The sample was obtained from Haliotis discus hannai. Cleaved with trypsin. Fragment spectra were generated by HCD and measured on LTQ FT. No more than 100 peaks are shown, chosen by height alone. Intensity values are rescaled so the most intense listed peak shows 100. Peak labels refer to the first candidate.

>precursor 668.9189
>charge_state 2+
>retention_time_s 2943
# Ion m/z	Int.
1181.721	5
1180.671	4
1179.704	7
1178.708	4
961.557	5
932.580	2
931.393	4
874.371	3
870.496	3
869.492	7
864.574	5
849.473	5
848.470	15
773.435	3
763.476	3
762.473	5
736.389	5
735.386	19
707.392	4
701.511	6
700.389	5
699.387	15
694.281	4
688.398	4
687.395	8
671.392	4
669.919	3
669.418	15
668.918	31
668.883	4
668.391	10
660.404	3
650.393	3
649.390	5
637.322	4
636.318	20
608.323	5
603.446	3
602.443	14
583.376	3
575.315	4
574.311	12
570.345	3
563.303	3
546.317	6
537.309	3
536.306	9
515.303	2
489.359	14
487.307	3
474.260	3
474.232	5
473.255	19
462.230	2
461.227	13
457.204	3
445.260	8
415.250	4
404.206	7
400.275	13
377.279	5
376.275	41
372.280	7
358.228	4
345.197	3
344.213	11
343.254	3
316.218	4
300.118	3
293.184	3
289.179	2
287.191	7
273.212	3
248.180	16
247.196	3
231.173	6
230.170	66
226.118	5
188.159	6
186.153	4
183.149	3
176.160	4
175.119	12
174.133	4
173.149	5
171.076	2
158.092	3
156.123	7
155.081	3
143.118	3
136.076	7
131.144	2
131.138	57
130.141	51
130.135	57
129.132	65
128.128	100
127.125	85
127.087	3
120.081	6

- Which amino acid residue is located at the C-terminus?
  The residue is lysine (K).

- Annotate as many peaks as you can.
  376.275 = y1 +K[TMT6plex], 489.359 = y2 +L, 602.443 = y3 +I, 701.511 = y4 +V, 864.574 = y5 +Y, 287.191 = b1 +[TMT6plex]-G, 473.255 = b3 +DA, 636.318 = b4 +Y, 735.386 = b5 +V, 848.470 = b6 +I, 961.557 = b7 +L, 445.260 = a3, 608.323 = a4, 707.392 = a5, 660.404 = precursor-NH3²⁺, 668.918 = precursor²⁺, 136.076 = imm(Y), 230.170 = tag ion, 127.125 = reporter ion, 128.128 = reporter ion, 129.132 = reporter ion, 130.135 = reporter ion, 130.141 = reporter ion, 131.138 = reporter ion, 131.144 = reporter ion, 231.173 = tag ion isotope, 377.279 = y1 isotope, 474.260 = b3 isotope, 603.446 = y3 isotope, 637.322 = b4 isotope, 669.418 = precursor²⁺ isotope, 669.919 = precursor²⁺ 2nd isotope, 736.389 = b5 isotope, 849.473 = b6 isotope

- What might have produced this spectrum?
  [TMT6plex]-GDAYVILK[TMT6plex], 99%

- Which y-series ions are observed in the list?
  y1, y2, y3, y4 and y5.

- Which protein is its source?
  Gelsolin (GSN, Q3SX14, Bos taurus), residues 41 to 48.

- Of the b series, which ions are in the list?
  b1, b3, b4, b5, b6 and b7.